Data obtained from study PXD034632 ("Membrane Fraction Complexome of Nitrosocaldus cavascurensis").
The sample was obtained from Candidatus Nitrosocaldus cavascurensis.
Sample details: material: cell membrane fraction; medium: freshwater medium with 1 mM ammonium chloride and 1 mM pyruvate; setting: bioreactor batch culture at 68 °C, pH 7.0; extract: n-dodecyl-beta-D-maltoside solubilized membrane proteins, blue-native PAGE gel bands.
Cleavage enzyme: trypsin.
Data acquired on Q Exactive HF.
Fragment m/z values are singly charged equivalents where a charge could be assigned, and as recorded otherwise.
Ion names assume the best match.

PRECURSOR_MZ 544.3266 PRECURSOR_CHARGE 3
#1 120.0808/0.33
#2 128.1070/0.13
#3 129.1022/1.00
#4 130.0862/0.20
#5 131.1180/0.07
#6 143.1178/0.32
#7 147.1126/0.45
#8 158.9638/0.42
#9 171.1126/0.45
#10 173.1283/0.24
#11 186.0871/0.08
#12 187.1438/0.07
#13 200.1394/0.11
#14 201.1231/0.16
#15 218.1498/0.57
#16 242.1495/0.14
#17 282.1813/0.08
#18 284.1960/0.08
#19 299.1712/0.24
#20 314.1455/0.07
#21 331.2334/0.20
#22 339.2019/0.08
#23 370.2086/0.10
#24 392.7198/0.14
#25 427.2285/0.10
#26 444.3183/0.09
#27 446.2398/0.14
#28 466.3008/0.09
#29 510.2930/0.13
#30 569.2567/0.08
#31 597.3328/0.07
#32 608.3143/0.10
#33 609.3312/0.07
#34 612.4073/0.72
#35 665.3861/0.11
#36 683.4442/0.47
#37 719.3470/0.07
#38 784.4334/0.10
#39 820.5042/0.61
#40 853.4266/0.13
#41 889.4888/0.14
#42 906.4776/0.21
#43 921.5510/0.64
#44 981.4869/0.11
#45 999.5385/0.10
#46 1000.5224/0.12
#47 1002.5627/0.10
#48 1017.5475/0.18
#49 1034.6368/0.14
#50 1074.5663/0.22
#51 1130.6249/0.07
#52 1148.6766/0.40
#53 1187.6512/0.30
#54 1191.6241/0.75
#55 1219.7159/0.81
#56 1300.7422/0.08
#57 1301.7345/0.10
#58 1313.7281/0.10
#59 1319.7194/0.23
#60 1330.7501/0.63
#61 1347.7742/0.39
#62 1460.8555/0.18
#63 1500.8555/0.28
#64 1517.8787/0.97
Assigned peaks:
147.1126 → y1 +K
218.1498 → y2 +A
331.2334 → y3 +I
444.3183 → y4 +L
612.4073 → y6 +PA
683.4442 → y7 +A
820.5042 → y8 +H
921.5510 → y9 +T
1034.6368 → y10 +L
1148.6766 → y11 +N
1219.7159 → y12 +A
1347.7742 → y13 +Q
1460.8555 → y14 +L
1517.8787 → y15 +G
171.1126 → b2 +IG
284.1960 → b3 +L
597.3328 → b6 +QAN
1187.6512 → b12
1300.7422 → b13 +L
129.1022 → y1-H2O
130.0862 → y1-NH3
200.1394 → y2-H2O
201.1231 → y2-NH3
1330.7501 → y13-NH3
665.3861 → y13-H2O++
1500.8555 → y15-NH3
143.1178 → a2
186.0871 → internal-AN
242.1495 → internal-LQ
282.1813 → internal-PAL
299.1712 → internal-GLQ
314.1455 → internal-QAN
370.2086 → internal-GLQA
427.2285 → internal-LQAN
466.3008 → internal-PALIA
1301.7345 → b13 iso1
Possible peptides:
- IGLQANLTHAPALIAK 0.99
PTMs: none
Theoretical neutral mass: 1629.9566 Da
Mass error: +0.8 ppm
Share of listed intensity explained: 71%
Bonds covered: 14 of 15
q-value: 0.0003
Order not shown by the fragments: P11-A12